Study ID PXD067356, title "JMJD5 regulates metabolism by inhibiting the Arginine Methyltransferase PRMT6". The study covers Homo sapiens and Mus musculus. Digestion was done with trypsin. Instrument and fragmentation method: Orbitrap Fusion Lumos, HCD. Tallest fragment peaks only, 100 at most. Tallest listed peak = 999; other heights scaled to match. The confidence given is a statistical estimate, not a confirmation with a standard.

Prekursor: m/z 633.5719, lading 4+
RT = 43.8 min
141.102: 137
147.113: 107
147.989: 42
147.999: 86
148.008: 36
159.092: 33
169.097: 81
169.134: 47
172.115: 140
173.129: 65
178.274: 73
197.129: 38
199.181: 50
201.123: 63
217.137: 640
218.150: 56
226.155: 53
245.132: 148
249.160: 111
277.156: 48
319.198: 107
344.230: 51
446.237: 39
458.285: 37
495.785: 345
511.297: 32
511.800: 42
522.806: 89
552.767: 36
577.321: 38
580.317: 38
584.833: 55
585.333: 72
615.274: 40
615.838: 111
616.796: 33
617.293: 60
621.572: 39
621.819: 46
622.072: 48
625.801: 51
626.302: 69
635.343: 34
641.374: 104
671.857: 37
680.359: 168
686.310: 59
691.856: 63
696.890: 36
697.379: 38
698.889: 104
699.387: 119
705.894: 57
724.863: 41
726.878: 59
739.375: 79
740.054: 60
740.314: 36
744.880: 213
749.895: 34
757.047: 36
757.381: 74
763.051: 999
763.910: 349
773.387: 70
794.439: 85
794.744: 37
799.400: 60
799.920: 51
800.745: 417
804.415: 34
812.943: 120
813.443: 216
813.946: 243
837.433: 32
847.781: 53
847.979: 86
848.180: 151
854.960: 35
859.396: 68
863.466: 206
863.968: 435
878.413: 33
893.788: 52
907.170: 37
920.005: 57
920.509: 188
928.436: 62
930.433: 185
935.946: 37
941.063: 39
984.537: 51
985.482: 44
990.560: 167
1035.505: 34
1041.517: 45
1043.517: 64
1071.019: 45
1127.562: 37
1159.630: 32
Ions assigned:
  147.11 y1
  218.15 y2
  319.20 y3
  344.23 y6(2+)
  458.29 y8(2+)
  522.81 y9(2+)
  1159.63 y10
  580.32 y10(2+)
  615.84 y11(2+)
  680.36 y12(2+)
  744.88 y13(2+)
  739.38 y19(3+)
  763.05 y20(3+)
  800.75 y21(3+)
  245.13 b2
  859.40 b7
  930.43 b8
  1043.52 b9
  201.12 y2-NH3
  217.14 a2
Best hit: MLAEREEALEEADELDRLVTAK [0.99]
Modifications: none | Chemical formula: C106H179N29O40S | Precursor error: +0.0 ppm | Share of listed intensity explained: 37% | Bond coverage: 15 of 21 | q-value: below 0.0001 | Source protein: Nucleolar protein 12 (NOL12, Q9UGY1) | Taxon: Homo sapiens | Precursor neutral mass: 2530.258 Da